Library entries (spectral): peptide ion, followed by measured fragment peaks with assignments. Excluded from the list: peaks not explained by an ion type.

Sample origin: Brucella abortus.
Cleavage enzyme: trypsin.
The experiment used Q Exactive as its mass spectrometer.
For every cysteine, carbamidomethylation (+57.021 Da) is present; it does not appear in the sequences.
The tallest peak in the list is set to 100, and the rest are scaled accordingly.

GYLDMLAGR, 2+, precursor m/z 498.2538
136.076 62 imm(Y)
158.093 6 y1-NH3
175.120 11 y1
193.098 100 a2
201.125 5 LD-CO internal
215.115 2 y2-NH3
217.137 2 ML-CO internal
219.080 2 DM-CO internal
221.093 34 b2
229.119 6 LD internal
232.140 9 y2
245.134 2 ML internal
247.076 5 DM internal
286.151 7 y3-NH3
303.178 26 y3
334.177 2 b3
360.160 10 LDM internal
392.185 2 YLD internal
416.263 29 y4
431.196 2 b4-H2O
547.304 63 y5
644.320 1 y6-H2O
645.305 2 y6-NH3
662.330 96 y6
757.401 1 y7-H2O
775.416 60 y7
Confidence: 99%